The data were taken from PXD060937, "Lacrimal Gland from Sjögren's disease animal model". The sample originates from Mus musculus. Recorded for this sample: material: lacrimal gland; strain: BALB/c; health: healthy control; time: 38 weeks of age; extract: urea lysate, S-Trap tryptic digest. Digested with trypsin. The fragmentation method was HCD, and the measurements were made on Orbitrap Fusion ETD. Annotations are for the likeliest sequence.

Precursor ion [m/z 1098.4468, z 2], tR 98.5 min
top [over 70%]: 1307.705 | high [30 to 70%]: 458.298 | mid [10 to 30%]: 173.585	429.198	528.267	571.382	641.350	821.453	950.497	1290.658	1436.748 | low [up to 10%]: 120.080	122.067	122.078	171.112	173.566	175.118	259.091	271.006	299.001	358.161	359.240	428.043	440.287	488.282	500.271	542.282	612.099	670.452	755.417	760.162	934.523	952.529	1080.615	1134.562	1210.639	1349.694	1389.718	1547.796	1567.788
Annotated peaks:
175.118 y1
359.240 y3
488.282 y4
821.453 y7
950.497 y8
1210.639 y10
1307.705 y11
1436.748 y12
1567.788 y13
299.001 b2
428.043 b3
760.162 b6
1290.658 y11-NH3
612.099 b5-NH3
271.006 a2
120.080 F immonium
Ranking:
1) C[Methylthio]C[Methylthio]ESNMEPLFEGYIEALR - 0.99
Elemental formula: C92H142N22O30S5
Calculated monoisotopic mass: 2194.8866 Da
Cleavages seen: 11 of 17
Measured neutral mass: 2194.879 Da
Order taken from the database: S4-N5, L9-F10, G12-I14, A16-L17